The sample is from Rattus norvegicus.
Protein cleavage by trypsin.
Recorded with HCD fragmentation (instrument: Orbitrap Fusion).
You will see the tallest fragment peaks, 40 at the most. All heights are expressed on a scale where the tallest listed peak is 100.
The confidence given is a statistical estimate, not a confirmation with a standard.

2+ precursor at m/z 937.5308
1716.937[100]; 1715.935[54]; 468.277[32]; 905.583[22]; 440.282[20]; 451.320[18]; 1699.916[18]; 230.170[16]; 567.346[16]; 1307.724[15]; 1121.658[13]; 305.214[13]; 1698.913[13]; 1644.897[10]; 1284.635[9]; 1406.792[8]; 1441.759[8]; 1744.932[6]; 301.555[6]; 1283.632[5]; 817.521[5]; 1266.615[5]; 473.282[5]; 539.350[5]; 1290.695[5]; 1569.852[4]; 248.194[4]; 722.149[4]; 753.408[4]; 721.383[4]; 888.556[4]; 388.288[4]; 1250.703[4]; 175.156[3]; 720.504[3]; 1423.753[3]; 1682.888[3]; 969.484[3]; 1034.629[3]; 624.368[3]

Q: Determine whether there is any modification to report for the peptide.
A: Yes, the peptide bears a TMTpro tag on the N-terminus and a TMTpro tag on K11.

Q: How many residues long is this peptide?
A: The peptide is 11 residues long.

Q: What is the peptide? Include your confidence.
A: (tmtpro)-YVGESEANIRK(tmtpro)
Confidence: secure

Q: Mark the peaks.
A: 468.28 b1; 905.58 y5; 440.28 a1; 451.32 y1; 567.35 b2; 1307.72 y9; 1121.66 y7; 305.21 cleaved tag; 1406.79 y10; 817.52 y4-NH3; 539.35 a2; 1290.70 y9-NH3; 753.41 b4; 888.56 y5-NH3; 1250.70 y8; 720.50 y3; 1423.75 b10; 969.48 b6; 1034.63 y6; 624.37 b3

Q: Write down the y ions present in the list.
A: y1, y3, y5, y6, y7, y8, y9 and y10.